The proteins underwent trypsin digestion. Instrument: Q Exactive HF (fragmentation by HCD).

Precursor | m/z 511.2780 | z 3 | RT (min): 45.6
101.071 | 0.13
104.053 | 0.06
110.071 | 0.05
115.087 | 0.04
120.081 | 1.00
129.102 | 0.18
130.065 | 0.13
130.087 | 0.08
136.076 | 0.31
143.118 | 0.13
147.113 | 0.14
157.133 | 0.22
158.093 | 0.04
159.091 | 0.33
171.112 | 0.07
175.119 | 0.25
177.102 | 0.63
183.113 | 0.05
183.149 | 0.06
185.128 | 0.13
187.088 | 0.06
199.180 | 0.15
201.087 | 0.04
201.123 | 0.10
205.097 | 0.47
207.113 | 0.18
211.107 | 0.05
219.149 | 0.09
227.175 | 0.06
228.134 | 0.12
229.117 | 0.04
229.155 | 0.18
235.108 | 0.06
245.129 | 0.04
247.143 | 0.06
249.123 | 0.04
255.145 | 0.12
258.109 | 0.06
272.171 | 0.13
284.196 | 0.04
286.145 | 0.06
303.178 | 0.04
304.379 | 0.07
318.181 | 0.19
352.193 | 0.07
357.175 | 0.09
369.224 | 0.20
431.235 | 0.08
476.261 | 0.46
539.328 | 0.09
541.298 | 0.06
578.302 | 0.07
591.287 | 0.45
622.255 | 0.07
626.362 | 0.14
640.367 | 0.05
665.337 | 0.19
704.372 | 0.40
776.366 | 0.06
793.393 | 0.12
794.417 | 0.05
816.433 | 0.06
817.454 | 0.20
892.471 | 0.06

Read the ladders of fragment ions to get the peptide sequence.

Converting the precursor at m/z 511.2780 (3+) to neutral mass gives 1530.812 Da.

y series read C-terminus first; origin at water plus a proton (19.018):
y1 175.119: +156.101 = R
y2 303.178: +128.059 = Q
y3 431.235: +128.057 = Q
y4 578.302: +147.067 = F
y5 665.337: +87.035 = S
y6 793.393: +128.056 = Q
y7 892.471: +99.078 = V
MH+ minus the last y ion: 639.35 = a gap that this step does not resolve

The b series is read from the N-terminus and starts from a proton (1.007):
b2 185.128: +184.121 = a gap that may be A + L/I (this step gives no order)
b3 284.196: +99.068 = V
b5 541.298: +257.102 = a gap that may be A + W, or E + Q (this step gives no order)
b6 640.367: +99.069 = V

These singly charged ions give only part of the sequence: {184.121}V{257.102}VVQSFQQR.

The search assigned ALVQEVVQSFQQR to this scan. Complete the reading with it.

184.121: AL, 184.121 by calculation
257.102: QE, 257.101 by calculation
Its calculated mass is 1530.815 Da, and the precursor gives 1530.812.

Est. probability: 0.99
Matched peaks: {"immonium Q": 101.071, "immonium F": 120.081, "a2+": 157.133, "y1-NH3+": 158.093, "y1+": 175.119, "b2+": 185.128, "b3+": 284.196, "y2+": 303.178, "VQE internal": 357.175, "y3+": 431.235, "b5+": 541.298, "y4+": 578.302, "b6+": 640.367, "y5+": 665.337, "y6-NH3+": 776.366, "y6+": 793.393, "y7+": 892.471}